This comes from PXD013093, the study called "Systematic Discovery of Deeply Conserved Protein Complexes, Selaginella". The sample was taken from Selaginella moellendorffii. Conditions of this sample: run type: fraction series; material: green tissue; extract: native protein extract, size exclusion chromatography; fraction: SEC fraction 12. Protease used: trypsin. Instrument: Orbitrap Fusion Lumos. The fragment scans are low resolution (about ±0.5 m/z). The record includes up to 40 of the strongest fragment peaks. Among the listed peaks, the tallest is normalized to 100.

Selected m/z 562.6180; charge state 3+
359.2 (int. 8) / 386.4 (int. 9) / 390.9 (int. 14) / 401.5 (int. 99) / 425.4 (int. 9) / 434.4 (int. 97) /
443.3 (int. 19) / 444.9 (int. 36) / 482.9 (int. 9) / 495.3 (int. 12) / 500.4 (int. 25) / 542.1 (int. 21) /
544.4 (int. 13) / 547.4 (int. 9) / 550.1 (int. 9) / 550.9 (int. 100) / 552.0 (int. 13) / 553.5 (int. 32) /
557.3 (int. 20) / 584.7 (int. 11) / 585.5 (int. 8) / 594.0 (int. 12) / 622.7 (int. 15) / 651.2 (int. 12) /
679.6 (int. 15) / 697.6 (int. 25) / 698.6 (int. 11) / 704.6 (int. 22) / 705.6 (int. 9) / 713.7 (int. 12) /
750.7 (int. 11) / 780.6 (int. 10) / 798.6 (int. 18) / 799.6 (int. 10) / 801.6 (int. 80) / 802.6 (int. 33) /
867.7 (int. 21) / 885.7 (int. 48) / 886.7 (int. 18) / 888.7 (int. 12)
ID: HIDFALTSPFGGGGPGR
Posterior probability: 0.99
PTMs: none
Monoisotopic mass: 1684.8322 Da
Backbone bonds with an ion: 8 of 16
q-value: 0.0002
Order not fixed by the main ion series: H1-L6, G14-R17
Peaks accounted for: y4 at 386.4 | y9^2 at 401.5 | y5-H2O at 425.4 | b8-H2O^2 at 434.4 | y5 or b8^2 at 443.3 | y10^2 at 444.9 | y6 at 500.4 | y7 at 557.3 | b11^2 at 594.0 | b12^2 at 622.7 | b13^2 at 651.2 | b14^2 or b6-H2O at 679.6 | b6 at 697.6 | b6 iso1 at 698.6 | y8 at 704.6 | y8 iso1 at 705.6 | b7-H2O at 780.6 | b7 at 798.6 | b7 iso1 at 799.6 | y9 at 801.6 | y9 iso1 at 802.6 | b8 at 885.7 | b8 iso1 at 886.7 | y10 at 888.7